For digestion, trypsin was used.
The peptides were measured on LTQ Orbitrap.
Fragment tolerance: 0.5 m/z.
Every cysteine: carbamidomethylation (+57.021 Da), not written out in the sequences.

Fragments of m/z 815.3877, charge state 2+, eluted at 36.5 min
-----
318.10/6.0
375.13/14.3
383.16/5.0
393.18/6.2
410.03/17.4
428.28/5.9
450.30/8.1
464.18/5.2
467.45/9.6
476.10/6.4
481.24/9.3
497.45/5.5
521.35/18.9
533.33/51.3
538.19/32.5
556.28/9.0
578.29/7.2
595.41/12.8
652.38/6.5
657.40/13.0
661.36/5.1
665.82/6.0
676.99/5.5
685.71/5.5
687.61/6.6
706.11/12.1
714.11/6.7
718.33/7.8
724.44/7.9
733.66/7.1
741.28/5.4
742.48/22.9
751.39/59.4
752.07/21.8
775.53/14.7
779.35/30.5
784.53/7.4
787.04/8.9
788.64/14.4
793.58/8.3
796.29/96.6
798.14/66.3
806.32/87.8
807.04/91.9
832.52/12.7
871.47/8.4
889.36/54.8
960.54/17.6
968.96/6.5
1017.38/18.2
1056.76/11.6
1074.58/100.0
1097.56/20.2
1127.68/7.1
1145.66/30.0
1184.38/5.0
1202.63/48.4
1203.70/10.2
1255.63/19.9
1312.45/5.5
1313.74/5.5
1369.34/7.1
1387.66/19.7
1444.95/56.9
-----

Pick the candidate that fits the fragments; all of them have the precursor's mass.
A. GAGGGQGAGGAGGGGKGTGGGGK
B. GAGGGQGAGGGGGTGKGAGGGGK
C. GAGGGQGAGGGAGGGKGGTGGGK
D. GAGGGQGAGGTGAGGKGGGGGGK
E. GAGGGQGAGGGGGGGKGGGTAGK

Option A: GAGGGQGAGGAGGGGKGTGGGGK. Series b and y, matched ions: 33 for A, 25 for B, 29 for C, 22 for D and 17 for E.

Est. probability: 99%
Labelled peaks: 318.10 y4, 375.13 y5, 476.10 y6, 533.33 y7, 661.36 y8, 718.33 y9, 775.53 y10, 832.52 y11, 889.36 y12, 960.54 y13, 481.24 y13^2+, 1017.38 y14, 1074.58 y15, 1145.66 y16, 1202.63 y17, 665.82 y18^2+, 1387.66 y19, 1444.95 y20, 751.39 y21^2+, 787.04 y22^2+, 428.28 b6, 556.28 b8, 741.28 b11, 1097.56 b16, 1255.63 b18, 871.47 y12-18, 1127.68 y16-18, 1313.74 y18-17, 410.03 b6-18, 595.41 b9-18, 652.38 b10-18, 724.44 b11-17, 538.19 b8-18 or y15^2+, 742.48 b22^2+ or y21-18^2+, 806.32 parent-18^2+, 1203.70 y17 13C